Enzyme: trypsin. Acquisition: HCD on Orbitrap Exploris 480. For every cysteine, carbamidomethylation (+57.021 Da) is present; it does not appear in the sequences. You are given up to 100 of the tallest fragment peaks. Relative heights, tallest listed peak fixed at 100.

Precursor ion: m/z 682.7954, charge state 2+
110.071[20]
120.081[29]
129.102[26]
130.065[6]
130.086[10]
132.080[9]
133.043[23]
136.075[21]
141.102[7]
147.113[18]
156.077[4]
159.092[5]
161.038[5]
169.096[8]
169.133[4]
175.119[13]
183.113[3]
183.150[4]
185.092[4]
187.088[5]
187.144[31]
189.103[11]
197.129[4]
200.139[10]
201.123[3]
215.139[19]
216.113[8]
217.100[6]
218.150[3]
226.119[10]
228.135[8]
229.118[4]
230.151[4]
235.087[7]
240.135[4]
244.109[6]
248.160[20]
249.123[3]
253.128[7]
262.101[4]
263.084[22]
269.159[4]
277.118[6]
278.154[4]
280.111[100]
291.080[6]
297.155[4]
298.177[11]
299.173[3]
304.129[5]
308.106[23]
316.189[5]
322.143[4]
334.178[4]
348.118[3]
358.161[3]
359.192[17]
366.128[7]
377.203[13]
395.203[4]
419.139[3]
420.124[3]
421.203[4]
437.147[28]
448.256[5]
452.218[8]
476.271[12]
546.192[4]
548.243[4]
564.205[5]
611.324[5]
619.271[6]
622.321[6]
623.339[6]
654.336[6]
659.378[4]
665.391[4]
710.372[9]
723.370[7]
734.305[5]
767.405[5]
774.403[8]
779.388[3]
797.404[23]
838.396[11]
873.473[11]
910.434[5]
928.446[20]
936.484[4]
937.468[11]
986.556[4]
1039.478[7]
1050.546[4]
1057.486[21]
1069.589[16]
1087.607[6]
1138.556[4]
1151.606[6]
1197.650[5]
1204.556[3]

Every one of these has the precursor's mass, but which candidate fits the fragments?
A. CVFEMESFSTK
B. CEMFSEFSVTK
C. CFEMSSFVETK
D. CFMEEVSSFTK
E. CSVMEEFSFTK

Pick C, CFEMSSFVETK.

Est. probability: 99%
Assignments: a2 = 280.111, F immonium = 120.081, b3 = 437.147, y1-H2O = 129.102, b2 = 308.106, a1 = 133.043, y7 = 797.404, y9 = 1057.486, y2 = 248.160, y8 = 928.446, y1 = 147.113, y3-H2O = 359.192, y3 = 377.203, y4 = 476.271, y1-NH3 = 130.086, y6 = 710.372, y9-H2O = 1039.478, FE internal = 277.118, y5 = 623.339, y8-H2O = 910.434, SFV internal = 334.178, VE internal = 229.118, y2-H2O = 230.151, FE-CO internal = 249.123, y10 = 1204.556, VE-CO internal = 201.123, y7-H2O = 779.388, b3-H2O = 419.139
Further peaks fit a co-eluting peptide: TLTIVDTGIGM[Oxidation]TK (2+), giving b2 = 215.139, b3 = 316.189, y4 = 452.218, y6 = 622.321, y7 = 723.370, y8 = 838.396, y9 = 937.468, y10 = 1050.546